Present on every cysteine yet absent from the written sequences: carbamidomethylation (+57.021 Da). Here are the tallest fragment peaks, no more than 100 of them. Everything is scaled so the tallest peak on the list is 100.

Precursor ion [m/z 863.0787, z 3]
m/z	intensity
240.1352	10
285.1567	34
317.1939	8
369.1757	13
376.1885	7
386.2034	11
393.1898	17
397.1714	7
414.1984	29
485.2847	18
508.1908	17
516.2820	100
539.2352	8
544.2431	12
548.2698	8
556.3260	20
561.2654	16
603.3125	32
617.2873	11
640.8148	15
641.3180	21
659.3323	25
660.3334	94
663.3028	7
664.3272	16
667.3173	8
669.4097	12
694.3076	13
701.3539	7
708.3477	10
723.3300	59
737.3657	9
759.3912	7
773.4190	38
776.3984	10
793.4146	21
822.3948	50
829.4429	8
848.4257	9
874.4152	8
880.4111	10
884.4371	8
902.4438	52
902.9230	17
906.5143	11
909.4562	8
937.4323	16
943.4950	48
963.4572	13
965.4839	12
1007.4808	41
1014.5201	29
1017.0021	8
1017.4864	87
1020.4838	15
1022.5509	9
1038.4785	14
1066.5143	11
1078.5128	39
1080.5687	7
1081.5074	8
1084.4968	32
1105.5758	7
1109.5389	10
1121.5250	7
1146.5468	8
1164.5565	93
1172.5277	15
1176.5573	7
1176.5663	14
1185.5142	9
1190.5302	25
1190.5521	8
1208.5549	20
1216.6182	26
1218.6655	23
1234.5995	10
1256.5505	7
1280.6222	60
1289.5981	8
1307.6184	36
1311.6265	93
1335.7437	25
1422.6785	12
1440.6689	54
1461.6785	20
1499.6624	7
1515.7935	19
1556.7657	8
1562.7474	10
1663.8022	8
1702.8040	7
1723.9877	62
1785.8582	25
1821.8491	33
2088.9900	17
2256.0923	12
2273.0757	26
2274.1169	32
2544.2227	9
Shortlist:
  KAGTEVDFDGTSVPVFGSVAEAM[+15.9949]EK (fairly confident)
PTMs: oxidation on M23 | Elemental formula: C112H175N27O41S | Monoisotopic mass: 2586.2159 Da | Precursor mass error: -0.6 ppm | Matched intensity: 17% | Bonds covered: 11 of 24 | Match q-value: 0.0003 | Organism: Streptomyces rimosus | Residues the ladder does not order: K1-D7, P14-V15, S18-V19, A20-K25
Annotated peaks:
* 1280.6222 = y12
* 1307.6184 = b13
* 285.1567 = b6-NH3++
* 1084.4968 = y10
* 1190.5302 = b12-H2O
* 641.3180 = y12++ isotope
* 1208.5549 = b12
* 561.2654 = b11++
* 937.4323 = y9
* 640.8148 = y12++
* 1020.4838 = b10
* 694.3076 = y6
* 963.4572 = b9
* 1066.5143 = y10-H2O
* 240.1352 = b3-NH3
* 880.4111 = y8
* 848.4257 = b8
* 1289.5981 = b13-H2O
* 701.3539 = b7
* 1121.5250 = b11

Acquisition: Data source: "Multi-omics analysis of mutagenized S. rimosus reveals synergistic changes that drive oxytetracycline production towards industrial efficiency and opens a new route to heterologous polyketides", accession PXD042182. Sample origin: Streptomyces rimosus subsp. rimosus. Multi-omics comparison of wild-type Streptomyces rimosus with a classical-mutagenesis oxytetracycline hyperproducer, and a derivative in which the oxytetracycline cluster was deleted, grown in mannitol minimal medium. Label-free proteomes were taken during the oxytetracycline production phase (24 h) in biological triplicates. The runs here are MaxQuant peak-list partitions that each contain spectra from all samples. Sample conditions: material: cells. Digestion of the proteins employed trypsin. The peptides were measured on Q Exactive HF. Fragment peaks have been charge-reduced to 1+ wherever their charge could be determined.